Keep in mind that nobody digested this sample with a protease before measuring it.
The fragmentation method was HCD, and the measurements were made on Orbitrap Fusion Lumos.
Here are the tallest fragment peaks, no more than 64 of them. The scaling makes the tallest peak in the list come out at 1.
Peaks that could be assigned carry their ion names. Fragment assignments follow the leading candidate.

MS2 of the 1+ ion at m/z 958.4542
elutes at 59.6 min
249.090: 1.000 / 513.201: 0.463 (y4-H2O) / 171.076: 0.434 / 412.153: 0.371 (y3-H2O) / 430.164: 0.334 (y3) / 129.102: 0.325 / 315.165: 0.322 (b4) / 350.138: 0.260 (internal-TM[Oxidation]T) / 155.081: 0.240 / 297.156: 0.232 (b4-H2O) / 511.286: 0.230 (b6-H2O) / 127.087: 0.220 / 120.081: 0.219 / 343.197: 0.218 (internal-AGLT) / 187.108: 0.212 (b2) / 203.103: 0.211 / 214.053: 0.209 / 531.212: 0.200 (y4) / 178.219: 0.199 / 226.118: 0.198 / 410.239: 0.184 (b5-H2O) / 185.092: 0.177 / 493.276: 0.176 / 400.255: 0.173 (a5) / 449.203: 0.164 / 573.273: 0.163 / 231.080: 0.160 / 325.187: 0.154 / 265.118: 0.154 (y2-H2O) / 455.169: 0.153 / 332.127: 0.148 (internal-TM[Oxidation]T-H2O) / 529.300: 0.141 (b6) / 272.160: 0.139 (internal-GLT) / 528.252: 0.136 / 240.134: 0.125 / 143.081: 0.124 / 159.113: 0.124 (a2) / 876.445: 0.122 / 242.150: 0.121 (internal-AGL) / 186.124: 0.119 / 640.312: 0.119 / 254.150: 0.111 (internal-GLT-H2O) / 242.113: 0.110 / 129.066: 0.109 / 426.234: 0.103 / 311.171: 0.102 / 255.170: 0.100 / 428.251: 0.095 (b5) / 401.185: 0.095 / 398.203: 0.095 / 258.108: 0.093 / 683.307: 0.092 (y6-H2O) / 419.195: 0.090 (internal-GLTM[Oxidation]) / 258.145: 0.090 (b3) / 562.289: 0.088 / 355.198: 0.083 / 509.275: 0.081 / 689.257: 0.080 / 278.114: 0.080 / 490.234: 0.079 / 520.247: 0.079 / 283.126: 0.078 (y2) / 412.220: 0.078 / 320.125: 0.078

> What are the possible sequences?
* SVAGLTM[Oxidation]TY [99%]

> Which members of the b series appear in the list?
b2, b3, b4, b5 and b6.

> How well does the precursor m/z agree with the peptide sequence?
m/z (calc) = 958.4550; error = -0.8 ppm.